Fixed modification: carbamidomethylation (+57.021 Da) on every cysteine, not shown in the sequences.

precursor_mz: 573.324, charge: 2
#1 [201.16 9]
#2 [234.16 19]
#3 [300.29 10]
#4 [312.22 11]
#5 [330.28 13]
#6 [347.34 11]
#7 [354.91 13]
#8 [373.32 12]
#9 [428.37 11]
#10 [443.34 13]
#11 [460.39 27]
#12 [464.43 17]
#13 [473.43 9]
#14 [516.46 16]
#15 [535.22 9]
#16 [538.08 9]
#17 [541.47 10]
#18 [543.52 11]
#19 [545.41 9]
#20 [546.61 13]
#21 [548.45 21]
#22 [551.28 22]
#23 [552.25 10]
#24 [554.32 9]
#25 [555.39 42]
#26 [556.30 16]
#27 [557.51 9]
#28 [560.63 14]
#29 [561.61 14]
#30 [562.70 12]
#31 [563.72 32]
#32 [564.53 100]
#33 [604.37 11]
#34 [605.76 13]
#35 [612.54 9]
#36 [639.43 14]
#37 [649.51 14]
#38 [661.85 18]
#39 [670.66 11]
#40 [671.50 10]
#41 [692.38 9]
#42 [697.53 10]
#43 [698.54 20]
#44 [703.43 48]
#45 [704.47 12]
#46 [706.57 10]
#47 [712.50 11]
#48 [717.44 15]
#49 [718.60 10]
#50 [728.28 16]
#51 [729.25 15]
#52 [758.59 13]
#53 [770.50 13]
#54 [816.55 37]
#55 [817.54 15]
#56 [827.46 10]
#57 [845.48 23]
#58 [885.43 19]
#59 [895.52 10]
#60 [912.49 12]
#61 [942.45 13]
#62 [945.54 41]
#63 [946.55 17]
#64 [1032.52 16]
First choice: LSELENLLSK - very strong
Molecular formula: C50H88N12O18
Cleavages seen: 7 of 9
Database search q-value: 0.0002
Residues whose order the peaks leave open: E5-N6, S9-K10
Identified fragments: 201.16 [b2]; 234.16 [y2]; 312.22 [b3-18]; 330.28 [b3]; 347.34 [y3]; 443.34 [b4 or y4-17]; 460.39 [y4]; 473.43 [y8^2+]; 554.32 [b5-18]; 564.53 [parent-18^2+]; 703.43 [y6]; 704.47 [y6 isotope]; 816.55 [y7]; 817.54 [y7 isotope]; 895.52 [b8-17]; 912.49 [b8]; 945.54 [y8]; 946.55 [y8 isotope]; 1032.52 [y9]

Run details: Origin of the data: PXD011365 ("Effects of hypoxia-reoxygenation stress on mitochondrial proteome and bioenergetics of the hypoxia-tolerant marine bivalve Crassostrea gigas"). The sample was sourced from Magallana gigas. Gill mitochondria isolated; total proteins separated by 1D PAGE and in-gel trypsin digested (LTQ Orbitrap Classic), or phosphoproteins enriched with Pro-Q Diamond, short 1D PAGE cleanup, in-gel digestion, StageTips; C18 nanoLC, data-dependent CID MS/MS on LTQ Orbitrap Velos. enzyme=trypsin. Fragment m/z values are accurate only to about 0.5.